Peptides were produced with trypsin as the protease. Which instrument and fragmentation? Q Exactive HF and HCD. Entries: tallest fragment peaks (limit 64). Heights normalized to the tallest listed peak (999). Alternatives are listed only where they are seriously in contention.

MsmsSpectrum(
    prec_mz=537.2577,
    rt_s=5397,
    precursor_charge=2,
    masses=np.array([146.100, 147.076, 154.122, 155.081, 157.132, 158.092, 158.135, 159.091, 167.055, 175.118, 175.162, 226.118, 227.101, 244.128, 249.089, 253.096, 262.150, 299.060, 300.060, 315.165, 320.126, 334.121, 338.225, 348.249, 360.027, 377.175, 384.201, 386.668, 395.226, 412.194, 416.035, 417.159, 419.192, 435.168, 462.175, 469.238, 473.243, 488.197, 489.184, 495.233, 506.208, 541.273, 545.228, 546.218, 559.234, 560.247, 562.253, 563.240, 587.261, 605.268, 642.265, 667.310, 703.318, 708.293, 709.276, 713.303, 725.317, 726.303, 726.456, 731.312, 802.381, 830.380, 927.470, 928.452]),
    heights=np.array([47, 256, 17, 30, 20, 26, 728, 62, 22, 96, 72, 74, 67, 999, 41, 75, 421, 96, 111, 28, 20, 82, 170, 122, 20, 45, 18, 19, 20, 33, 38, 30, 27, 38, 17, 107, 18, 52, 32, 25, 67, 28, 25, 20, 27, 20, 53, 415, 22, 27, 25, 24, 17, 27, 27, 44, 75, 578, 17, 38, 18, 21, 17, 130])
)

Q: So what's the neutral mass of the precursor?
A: Result 1072.501 Da; calc: (m/z − 1.00728) × 2.

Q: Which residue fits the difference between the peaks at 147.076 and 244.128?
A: The difference is 97.052, which corresponds to proline (P), residue mass 97.053.

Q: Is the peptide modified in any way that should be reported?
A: Modified: yes (oxidation on M2).

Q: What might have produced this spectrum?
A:
1) WM(ox)TAVPGAPQ (prob. 0.98)

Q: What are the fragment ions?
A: 147.08: y1, 244.13: y2, 315.17: y3, 469.24: y5, 334.12: b2, 435.17: b3, 506.21: b4, 605.27: b5, 830.38: b8, 226.12: y2-H2O, 227.10: y2-NH3, 417.16: b3-H2O, 488.20: b4-H2O, 541.27: b5-CH4SO, 587.26: b5-H2O, 320.13: internal-M(ox)TA, 419.19: internal-M(ox)TAV, 159.09: W immonium

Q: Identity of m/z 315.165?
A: m/z 315.165 corresponds to y3, i.e. the last 3 residues (APQ), charge 1+.